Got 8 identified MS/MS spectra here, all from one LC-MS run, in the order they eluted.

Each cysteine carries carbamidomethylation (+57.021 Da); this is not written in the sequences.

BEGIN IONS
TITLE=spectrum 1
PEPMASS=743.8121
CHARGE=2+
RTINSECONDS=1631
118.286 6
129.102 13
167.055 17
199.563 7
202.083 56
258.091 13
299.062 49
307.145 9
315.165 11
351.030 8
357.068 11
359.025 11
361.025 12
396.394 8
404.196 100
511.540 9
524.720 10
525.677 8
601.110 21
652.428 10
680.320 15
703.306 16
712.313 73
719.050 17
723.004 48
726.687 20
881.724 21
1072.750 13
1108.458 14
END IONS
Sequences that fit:
- SNIM[Oxidation]DM[Oxidation]CAKPCK, 90%
Error: +0.8 ppm
Share of listed intensity explained: 32%
Backbone bonds with an ion: 4 of 11
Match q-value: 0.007
Order not fixed by the main ion series: S1-N2, M4-K9, C11-K12
Fragment assignments: 404.196 (y3), 202.083 (b2), 1108.458 (y9-CH4SO), 129.102 (y1-H2O), 315.165 (b3), 307.145 (y2)

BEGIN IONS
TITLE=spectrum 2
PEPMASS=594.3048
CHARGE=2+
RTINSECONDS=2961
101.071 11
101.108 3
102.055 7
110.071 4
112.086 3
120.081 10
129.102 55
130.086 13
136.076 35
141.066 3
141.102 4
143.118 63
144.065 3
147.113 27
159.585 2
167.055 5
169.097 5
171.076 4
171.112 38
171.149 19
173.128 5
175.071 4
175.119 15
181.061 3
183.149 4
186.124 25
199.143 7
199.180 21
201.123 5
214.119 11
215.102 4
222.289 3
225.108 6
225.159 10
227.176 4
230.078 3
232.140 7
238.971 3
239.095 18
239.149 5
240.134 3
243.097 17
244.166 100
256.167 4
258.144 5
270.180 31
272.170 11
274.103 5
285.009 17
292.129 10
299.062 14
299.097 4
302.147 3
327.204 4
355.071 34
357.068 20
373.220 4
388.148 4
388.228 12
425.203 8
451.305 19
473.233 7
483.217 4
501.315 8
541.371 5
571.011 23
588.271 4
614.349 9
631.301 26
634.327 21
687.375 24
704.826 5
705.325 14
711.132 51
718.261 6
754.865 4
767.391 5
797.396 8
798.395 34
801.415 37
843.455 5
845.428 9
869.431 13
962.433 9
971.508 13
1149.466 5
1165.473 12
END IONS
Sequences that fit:
- ESGLNGELGVGR, 90%
Error: +0.7 ppm
Share of listed intensity explained: 12%
Backbone bonds with an ion: 8 of 11
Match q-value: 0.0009
Order not fixed by the main ion series: E1-S2, G6-E7, G9-V10
Fragment assignments: 801.415 (y8), 687.375 (y7), 175.119 (y1), 971.508 (y10), 388.228 (y4), 501.315 (y5), 232.140 (y2), 102.055 (a1), 274.103 (b3), 483.217 (b5-H2O), 112.086 (imm. R-NH3)

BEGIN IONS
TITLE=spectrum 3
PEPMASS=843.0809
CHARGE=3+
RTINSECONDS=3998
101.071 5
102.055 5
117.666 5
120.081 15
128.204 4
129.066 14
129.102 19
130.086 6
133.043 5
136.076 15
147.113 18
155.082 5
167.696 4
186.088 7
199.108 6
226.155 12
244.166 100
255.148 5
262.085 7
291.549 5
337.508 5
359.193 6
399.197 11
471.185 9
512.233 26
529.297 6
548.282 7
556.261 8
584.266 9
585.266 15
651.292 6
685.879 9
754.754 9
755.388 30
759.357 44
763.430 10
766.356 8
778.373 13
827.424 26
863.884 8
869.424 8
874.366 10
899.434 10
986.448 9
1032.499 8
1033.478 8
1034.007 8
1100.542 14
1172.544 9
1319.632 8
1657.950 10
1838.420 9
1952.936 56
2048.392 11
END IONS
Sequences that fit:
- AGATCIGVIEHDGTLYNPEGIDPK, 90%
Error: +5.9 ppm
Share of listed intensity explained: 45%
Backbone bonds with an ion: 10 of 23
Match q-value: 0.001
Order not fixed by the main ion series: A1-G2, A3-V8, I9-E10, H11-L15, P18-E19, G20-I21
Fragment assignments: 244.166 (y2), 755.388 (y7), 512.233 (internal-PEGID), 129.102 (y1-H2O), 147.113 (y1), 136.076 (imm. Y), 129.066 (b2), 778.373 (y14^2), 226.155 (y2-H2O), 899.434 (y16^2), 869.424 (y8), 1032.499 (y9), 556.261 (b6-H2O), 529.297 (y5), 359.193 (y3), 130.086 (y1-NH3), 101.071 (a2), 133.043 (imm. C(cam)), 102.055 (imm. E)

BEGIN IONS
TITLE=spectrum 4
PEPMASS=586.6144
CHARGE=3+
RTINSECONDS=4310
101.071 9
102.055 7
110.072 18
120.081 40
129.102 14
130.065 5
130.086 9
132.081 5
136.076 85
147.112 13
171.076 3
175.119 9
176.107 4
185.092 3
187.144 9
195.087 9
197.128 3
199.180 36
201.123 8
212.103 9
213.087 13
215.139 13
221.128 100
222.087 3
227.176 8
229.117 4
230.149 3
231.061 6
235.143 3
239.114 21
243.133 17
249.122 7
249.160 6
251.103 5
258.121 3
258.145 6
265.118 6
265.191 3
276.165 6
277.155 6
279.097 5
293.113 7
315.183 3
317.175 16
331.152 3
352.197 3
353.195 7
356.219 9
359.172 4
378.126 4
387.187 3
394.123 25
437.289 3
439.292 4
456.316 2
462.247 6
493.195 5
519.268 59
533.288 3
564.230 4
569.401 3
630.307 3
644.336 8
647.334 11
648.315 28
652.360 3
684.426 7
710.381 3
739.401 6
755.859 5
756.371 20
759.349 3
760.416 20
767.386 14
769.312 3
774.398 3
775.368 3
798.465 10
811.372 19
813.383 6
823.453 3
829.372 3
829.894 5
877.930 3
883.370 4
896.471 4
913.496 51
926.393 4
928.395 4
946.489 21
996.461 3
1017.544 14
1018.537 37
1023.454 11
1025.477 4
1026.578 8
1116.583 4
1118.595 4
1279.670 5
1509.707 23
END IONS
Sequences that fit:
- TFDDYVAWINKEEK, 99%
Error: -5.4 ppm
Share of listed intensity explained: 38%
Backbone bonds with an ion: 9 of 13
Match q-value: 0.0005
Order not fixed by the main ion series: T1-F2, K11-E13
Fragment assignments: 221.128 (a2), 136.076 (imm. Y), 120.081 (imm. F), 394.123 (internal-DDY), 1509.707 (y12), 946.489 (y7), 760.416 (y6), 1017.544 (y8), 129.102 (y1-H2O), 147.112 (y1), 647.334 (y5), 130.086 (y1-NH3), 102.055 (imm. E), 249.122 (b2), 258.145 (y2-H2O), 1279.670 (y10), 493.195 (internal-DDYV), 378.126 (internal-FDD), 1116.583 (y9), 533.288 (y4), 387.187 (y3-H2O), 630.307 (y5-NH3)

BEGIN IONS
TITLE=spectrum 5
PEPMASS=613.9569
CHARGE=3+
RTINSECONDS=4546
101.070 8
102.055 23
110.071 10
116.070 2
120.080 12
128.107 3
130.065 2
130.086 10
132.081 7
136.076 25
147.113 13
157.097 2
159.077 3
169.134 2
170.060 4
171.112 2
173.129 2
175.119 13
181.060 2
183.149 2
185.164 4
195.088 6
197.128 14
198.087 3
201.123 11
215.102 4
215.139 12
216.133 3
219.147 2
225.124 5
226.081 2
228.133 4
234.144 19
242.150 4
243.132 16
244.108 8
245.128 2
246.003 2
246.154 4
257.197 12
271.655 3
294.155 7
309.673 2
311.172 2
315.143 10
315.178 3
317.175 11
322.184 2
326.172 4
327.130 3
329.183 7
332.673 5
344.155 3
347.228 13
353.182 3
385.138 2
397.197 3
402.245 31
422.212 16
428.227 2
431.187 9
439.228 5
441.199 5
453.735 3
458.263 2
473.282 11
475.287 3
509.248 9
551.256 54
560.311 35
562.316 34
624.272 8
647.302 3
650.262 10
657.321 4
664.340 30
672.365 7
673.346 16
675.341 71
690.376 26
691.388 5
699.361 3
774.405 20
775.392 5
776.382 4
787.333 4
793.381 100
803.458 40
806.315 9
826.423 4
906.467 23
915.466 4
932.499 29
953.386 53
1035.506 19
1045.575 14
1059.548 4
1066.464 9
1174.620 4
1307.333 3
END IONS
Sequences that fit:
- FPIDDSYDIVDSAGVAR, 90%
Error: -10.7 ppm
Share of listed intensity explained: 27%
Backbone bonds with an ion: 9 of 16
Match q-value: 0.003
Order not fixed by the main ion series: F1-P2, I3-D8, G14-V15
Fragment assignments: 675.341 (y7), 953.386 (b8), 560.311 (y6), 402.245 (y4), 136.076 (imm. Y), 774.405 (y8), 175.119 (y1), 120.080 (imm. F), 473.282 (y5), 1066.464 (b9), 441.199 (internal-PIDD), 228.133 (internal-AGV), 657.321 (y7-H2O), 246.154 (y2), 326.172 (internal-PID), 271.655 (y6-H2O^2), 245.128 (b2)

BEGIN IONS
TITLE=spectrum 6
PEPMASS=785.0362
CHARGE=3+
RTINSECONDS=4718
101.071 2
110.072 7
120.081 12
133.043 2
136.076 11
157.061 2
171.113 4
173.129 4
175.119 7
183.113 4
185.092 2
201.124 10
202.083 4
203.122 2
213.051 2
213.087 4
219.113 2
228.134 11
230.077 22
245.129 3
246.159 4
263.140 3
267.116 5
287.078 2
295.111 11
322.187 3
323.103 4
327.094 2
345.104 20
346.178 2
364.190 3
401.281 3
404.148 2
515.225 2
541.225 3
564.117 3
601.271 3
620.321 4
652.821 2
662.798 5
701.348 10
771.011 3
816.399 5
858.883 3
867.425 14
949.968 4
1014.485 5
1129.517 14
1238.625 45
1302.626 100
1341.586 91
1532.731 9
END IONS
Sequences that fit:
- NDDLTVYMVPFENHM[Oxidation]VLGSR, 90%
Error: -0.5 ppm
Share of listed intensity explained: 59%
Backbone bonds with an ion: 6 of 19
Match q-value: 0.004
Order not fixed by the main ion series: N1-D2, L4-Y7, P10-S19
Fragment assignments: 1302.626 (y11), 1238.625 (y11-CH4SO), 230.077 (b2), 345.104 (b3), 120.081 (imm. F), 295.111 (internal-YM), 136.076 (imm. Y), 201.124 (internal-TV), 701.348 (y12^2), 1532.731 (y13), 175.119 (y1), 110.072 (imm. H), 267.116 (internal-YM-CO), 183.113 (internal-TV-H2O), 202.083 (a2), 171.113 (internal-LG), 173.129 (internal-TV-CO), 263.140 (internal-VY), 245.129 (internal-PF), 541.225 (b5-H2O), 327.094 (b3-H2O), 213.051 (b2-NH3)

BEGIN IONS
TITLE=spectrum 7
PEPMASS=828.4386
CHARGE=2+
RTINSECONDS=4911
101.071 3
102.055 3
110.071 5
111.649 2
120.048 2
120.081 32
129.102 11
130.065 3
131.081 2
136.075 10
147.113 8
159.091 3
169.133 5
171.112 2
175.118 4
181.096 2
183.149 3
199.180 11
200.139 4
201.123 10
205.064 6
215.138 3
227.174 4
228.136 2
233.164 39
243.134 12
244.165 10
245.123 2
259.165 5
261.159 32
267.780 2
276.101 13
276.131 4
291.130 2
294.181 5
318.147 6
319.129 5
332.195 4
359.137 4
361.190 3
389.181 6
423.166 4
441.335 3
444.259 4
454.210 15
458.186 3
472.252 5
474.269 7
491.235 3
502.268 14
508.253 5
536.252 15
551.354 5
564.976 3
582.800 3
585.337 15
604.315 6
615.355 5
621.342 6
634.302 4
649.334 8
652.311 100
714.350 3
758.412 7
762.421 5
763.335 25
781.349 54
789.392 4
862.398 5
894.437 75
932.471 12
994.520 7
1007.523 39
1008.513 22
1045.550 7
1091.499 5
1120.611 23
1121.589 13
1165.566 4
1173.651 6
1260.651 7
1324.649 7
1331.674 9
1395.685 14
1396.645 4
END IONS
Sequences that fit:
- IFAGM[Oxidation]LLIEPTCFK, 90%
Error: +9.9 ppm
Share of listed intensity explained: 69%
Backbone bonds with an ion: 10 of 13
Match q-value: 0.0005
Order not fixed by the main ion series: I1-F2, G4-M5, P10-T11
Fragment assignments: 652.311 (y5), 894.437 (y7), 781.349 (y6), 1007.523 (y8), 233.164 (a2), 120.081 (imm. F), 261.159 (b2), 763.335 (y6-H2O), 1120.611 (y9), 585.337 (b6-CH4SO), 454.210 (y3), 536.252 (b5), 1395.685 (y12), 276.101 (internal-AGM[Oxidation]), 243.134 (internal-IE), 129.102 (y1-H2O), 199.180 (internal-LL-CO), 147.113 (y1), 649.334 (b6), 1324.649 (y11), 389.181 (internal-AGM[Oxidation]L), 621.342 (a6), 205.064 (internal-GM[Oxidation]), 318.147 (internal-GM[Oxidation]L), 472.252 (b5-CH4SO), 762.421 (b7), 294.181 (y2), 634.302 (y5-H2O), 359.137 (internal-PTC), 332.195 (b3), 423.166 (internal-FAGM[Oxidation]), 276.131 (internal-FAG), 227.174 (internal-LL), 215.138 (internal-IE-CO), 102.055 (imm. E)

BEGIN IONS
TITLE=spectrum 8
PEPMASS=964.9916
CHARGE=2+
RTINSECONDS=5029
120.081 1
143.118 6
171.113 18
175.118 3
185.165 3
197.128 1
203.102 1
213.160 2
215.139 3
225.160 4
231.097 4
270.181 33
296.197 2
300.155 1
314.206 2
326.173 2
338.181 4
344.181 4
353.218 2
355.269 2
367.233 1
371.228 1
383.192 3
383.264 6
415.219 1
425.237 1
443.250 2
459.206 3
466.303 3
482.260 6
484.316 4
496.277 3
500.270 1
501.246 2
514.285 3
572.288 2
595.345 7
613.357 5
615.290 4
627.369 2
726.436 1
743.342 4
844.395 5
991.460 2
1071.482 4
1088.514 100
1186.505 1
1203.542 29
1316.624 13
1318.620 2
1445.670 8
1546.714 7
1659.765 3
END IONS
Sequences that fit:
- AVVITELDPFTQNYYR, 99%
Error: +0.3 ppm
Share of listed intensity explained: 89%
Backbone bonds with an ion: 14 of 15
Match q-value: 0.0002
Order not fixed by the main ion series: A1-V2
Fragment assignments: 1088.514 (y8), 270.181 (b3), 1203.542 (y9), 171.113 (b2), 1316.624 (y10), 1445.670 (y11), 1546.714 (y12), 595.345 (b6-H2O), 143.118 (a2), 383.264 (b4), 844.395 (y6), 613.357 (b6), 344.181 (internal-ITE), 231.097 (internal-TE), 743.342 (y5), 1071.482 (y8-NH3), 615.290 (y4), 484.316 (b5), 338.181 (y2), 185.165 (internal-VI-CO), 459.206 (internal-TELD), 175.118 (y1), 215.139 (internal-IT), 466.303 (b5-H2O), 296.197 (internal-VIT-H2O), 326.173 (internal-LDP), 213.160 (internal-VI), 355.269 (a4), 991.460 (y7), 501.246 (y3), 314.206 (internal-VIT), 443.250 (internal-VITE), 197.128 (internal-IT-H2O), 726.436 (b7), 120.081 (imm. F), 1186.505 (y9-NH3), 203.102 (internal-TE-CO)

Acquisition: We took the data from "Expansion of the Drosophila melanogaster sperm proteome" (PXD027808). The sample under study is from Drosophila melanogaster. Experimental condition: strain: w1118; material: sperm from seminal vesicles; time: 7 days old; medium: cornmeal medium. Protease: trypsin. The measurements were made on Q Exactive.